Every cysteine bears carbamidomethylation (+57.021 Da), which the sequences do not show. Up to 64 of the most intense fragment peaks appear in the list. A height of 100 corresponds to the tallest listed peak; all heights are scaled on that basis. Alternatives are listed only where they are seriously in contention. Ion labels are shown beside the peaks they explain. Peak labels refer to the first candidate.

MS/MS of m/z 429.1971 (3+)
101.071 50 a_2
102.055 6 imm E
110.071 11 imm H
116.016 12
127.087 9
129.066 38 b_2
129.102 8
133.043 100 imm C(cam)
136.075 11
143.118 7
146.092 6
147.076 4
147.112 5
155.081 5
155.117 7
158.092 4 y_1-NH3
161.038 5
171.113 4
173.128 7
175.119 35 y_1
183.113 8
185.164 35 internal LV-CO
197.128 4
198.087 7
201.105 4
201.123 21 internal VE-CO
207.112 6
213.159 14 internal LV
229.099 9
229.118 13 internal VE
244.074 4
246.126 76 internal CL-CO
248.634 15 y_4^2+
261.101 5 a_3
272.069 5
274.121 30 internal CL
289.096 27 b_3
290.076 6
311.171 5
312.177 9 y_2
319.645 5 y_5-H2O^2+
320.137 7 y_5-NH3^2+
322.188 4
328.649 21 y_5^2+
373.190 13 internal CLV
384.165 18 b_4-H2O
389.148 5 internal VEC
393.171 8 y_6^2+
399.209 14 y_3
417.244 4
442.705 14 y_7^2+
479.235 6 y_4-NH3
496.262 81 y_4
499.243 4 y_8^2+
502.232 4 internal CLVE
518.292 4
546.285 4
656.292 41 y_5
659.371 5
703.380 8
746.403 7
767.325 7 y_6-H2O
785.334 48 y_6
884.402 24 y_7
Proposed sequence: GACLVECPSHR 0.99
Modified residues: only the fixed ones | Formula: C51H84N18O17S2 | Monoisotopic mass: 1284.5703 Da | Precursor mass error: -0.7 ppm | Species: Homo sapiens | Observed mass: 1284.569 Da | Stretches of unproven order: G1-A2

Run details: This sample is of Homo sapiens origin. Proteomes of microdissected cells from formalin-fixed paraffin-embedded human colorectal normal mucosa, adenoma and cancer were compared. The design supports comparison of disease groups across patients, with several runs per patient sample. Experimental condition: material: colorectal tissue, microdissected cells (FFPE); clinical group: normal mucosa. Fragmentation was done with HCD.